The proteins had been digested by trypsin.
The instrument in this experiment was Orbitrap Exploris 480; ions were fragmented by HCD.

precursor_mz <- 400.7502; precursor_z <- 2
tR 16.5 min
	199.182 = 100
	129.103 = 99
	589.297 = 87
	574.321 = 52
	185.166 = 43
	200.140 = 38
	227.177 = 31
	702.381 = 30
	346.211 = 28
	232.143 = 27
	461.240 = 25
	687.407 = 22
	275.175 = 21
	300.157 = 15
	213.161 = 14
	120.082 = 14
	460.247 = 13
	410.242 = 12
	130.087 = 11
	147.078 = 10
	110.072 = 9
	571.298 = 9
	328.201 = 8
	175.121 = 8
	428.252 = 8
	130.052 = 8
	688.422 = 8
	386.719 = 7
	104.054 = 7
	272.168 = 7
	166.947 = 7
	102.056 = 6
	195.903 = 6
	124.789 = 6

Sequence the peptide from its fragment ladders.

The precursor at m/z 400.7502 with charge 2+ has a neutral mass of 799.486 Da.

y ladder, read from the C-terminal end, beginning with water plus a proton (19.018):
y1 147.078: +128.060 = Q
y2 275.175: +128.097 = K
y3 346.211: +71.036 = A
y4 461.240: +115.029 = D
y5 574.321: +113.081 = L/I
y6 687.407: +113.086 = L/I
Whole peptide (MH+) minus the last y ion: 113.09 = L/I

LLLDAKQ matches; calculated mass 799.480 Da. The masses do not tell L from I, so that choice is not read from the ladders.

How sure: almost certain
Fragment assignments:
130.052 → y1-NH3
147.078 → y1
199.182 → a2
227.177 → b2
275.175 → y2
300.157 → int(LDA)
328.201 → y3-H2O
346.211 → y3
428.252 → int(LDAK)
461.240 → y4
574.321 → y5
687.407 → y6